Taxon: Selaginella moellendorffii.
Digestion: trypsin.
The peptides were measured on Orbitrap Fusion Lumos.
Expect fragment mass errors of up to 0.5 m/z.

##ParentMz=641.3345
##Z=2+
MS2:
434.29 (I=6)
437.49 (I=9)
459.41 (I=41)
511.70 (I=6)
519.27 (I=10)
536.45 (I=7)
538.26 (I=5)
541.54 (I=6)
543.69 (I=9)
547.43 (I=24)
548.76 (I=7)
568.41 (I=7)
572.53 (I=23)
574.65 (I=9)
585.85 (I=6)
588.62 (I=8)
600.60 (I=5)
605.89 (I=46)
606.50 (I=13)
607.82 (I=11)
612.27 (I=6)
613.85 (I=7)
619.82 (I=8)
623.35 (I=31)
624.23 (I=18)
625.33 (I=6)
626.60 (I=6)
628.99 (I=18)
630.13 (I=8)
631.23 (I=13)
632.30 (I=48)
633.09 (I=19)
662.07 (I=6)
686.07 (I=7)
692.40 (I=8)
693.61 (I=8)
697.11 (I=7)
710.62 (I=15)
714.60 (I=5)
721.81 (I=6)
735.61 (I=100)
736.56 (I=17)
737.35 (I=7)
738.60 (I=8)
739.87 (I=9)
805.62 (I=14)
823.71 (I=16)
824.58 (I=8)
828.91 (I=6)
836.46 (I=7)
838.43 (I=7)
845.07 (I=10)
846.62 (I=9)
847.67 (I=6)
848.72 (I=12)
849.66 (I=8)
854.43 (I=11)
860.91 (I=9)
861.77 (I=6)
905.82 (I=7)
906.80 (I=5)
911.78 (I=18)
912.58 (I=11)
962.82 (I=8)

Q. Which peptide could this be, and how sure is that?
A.
- FGDGGIYIGNLR | 0.99

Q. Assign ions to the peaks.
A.
- 459.41: y4
- 572.53: y5
- 735.61: y6
- 848.72: y7
- 434.29: b5
- 547.43: b6
- 710.62: b7
- 823.71: b8
- 692.40: b7-H2O
- 805.62: b8-H2O
- 632.30: precursor-H2O++
- 736.56: y6 isotope
- 824.58: b8 isotope

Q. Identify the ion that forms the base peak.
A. At m/z 735.61 the ion is y6, which denotes the last 6 residues (YIGNLR), charge 1+.